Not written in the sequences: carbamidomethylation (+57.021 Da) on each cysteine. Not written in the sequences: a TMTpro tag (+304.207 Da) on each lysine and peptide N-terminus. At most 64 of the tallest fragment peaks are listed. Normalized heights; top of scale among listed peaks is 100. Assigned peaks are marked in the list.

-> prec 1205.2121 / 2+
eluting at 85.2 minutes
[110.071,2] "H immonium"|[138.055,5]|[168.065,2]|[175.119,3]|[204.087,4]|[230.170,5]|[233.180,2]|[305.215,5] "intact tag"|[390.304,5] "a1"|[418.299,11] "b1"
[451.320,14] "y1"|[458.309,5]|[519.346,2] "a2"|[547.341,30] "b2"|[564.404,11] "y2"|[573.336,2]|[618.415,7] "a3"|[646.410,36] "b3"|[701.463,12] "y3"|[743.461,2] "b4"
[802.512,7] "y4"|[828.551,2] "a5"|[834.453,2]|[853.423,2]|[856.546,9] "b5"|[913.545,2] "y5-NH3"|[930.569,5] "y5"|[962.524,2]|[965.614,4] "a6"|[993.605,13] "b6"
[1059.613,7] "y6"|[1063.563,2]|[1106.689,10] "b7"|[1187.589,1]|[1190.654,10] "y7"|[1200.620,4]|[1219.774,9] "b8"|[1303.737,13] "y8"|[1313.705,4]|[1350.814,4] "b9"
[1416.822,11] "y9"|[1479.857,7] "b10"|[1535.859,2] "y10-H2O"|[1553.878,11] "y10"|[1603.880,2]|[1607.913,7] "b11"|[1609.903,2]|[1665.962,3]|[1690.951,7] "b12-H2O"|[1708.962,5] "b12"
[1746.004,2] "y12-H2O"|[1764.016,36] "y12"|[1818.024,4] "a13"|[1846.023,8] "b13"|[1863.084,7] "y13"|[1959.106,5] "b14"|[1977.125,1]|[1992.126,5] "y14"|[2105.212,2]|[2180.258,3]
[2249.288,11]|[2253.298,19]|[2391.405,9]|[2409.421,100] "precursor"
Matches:
1. IEVPLHLLMEQTHLK, 99%
Modifications: only the fixed ones
Elemental formula: C98[13C]14H187N23[15N]4O28S
Precursor error: -0.6 ppm
Share of listed intensity explained: 83%
Protein: Heat shock protein 105 kDa (Hsph1, Q66HA8)
Species: Rattus norvegicus

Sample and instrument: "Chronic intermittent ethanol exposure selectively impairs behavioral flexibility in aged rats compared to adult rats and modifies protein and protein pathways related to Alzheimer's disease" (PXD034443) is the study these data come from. Taxon: Rattus norvegicus. Digestion protease: trypsin. Acquisition instrument: Q Exactive HF.